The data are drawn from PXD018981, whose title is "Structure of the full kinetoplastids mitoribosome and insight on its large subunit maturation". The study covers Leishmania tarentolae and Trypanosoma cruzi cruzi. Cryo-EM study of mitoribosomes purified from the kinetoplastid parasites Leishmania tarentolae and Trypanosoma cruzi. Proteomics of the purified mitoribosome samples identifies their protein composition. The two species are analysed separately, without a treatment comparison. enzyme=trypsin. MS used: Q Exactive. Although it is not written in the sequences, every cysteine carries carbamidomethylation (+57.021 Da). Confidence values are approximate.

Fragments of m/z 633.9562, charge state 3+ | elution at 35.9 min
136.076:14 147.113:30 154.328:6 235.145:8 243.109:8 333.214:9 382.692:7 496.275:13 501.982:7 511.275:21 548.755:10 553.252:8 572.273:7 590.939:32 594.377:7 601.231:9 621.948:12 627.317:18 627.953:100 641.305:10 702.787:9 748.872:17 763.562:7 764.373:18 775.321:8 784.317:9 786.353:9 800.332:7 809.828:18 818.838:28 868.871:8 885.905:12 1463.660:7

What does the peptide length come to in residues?
Residues: 18.

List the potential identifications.
EGGCSKGKGGSMHMYSVK - 99%

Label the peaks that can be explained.
136.076: imm(Y), 147.113: y1, 333.214: y3, 382.692: y6²⁺, 496.275: y4, 548.755: y10²⁺, 590.939: y17³⁺, 601.231: b6-H2O, 627.317: y5, 627.953: precursor-H2O³⁺, 641.305: y12²⁺, 702.787: b14²⁺, 748.872: y14²⁺, 764.373: y6, 775.321: b15-H2O²⁺, 784.317: b15²⁺, 786.353: b8-H2O, 818.838: b16-H2O²⁺, 868.871: b17-NH3²⁺, 885.905: y17²⁺